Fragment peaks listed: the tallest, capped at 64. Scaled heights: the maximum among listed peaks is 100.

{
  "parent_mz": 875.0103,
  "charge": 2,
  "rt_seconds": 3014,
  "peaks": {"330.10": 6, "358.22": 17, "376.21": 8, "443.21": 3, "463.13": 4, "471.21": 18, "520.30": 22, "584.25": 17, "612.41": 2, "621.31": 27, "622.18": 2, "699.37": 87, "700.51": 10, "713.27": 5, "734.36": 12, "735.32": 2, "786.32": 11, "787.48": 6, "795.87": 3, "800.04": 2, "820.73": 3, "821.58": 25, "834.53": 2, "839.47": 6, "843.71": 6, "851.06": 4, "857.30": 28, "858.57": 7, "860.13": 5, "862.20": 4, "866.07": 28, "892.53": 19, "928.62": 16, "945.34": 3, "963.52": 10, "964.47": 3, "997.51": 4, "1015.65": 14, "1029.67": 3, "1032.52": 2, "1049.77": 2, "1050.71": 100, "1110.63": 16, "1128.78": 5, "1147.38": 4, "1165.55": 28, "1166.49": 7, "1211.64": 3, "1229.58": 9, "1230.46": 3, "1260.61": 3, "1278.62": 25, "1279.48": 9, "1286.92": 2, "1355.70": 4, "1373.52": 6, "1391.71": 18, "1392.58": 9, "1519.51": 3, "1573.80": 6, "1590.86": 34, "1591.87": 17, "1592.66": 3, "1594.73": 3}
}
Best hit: [TMT6plex]-QILDSAASLTGSK[TMT6plex] 0.99
Modified residues: a TMT 6/10/11-plex tag on the N-terminus and a TMT 6/10/11-plex tag on K13
Matched intensity: 83%
Bond coverage: 12 of 12
Protein match: Proliferation marker protein Ki-67 (MKI67, P46013)
Position in protein: 1682-1694
Taxon: Homo sapiens
Neutral mass: 1748.006 Da
Residues whose order the peaks leave open: none
Peak identities: a1 = 330.10 | b1 or y1-H2O = 358.22 | y1 = 376.21 | a2 = 443.21 | y2 = 463.13 | b2 = 471.21 | y3 = 520.30 | b3 = 584.25 | y4 = 621.31 | y4 M+1 = 622.18 | b4 = 699.37 | b4 M+1 = 700.51 | y5 = 734.36 | y5 M+1 = 735.32 | b5 = 786.32 | b5 M+1 = 787.48 | y6 = 821.58 | b6-H2O = 839.47 | b6 = 857.30 | prec-H2O 2+ = 866.07 | y7 = 892.53 | b7 = 928.62 | y8 = 963.52 | y8 M+1 = 964.47 | b8-H2O = 997.51 | b8 = 1015.65 | y9-H2O = 1032.52 | y9 = 1050.71 | b9-H2O = 1110.63 | y10 = 1165.55 | y10 M+1 = 1166.49 | b10-H2O = 1211.64 | b10 = 1229.58 | b10 M+1 = 1230.46 | y11-H2O = 1260.61 | y11 = 1278.62 | y11 M+1 = 1279.48 | b12-H2O = 1355.70 | y12 = 1391.71 | y12 M+1 = 1392.58

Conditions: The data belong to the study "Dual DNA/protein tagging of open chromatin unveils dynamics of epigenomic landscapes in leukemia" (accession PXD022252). organism=Homo sapiens. Proteolysis was carried out with trypsin. These are CID spectra acquired on LTQ Orbitrap. Fragments were measured at unit resolution, so match them within 0.5 m/z.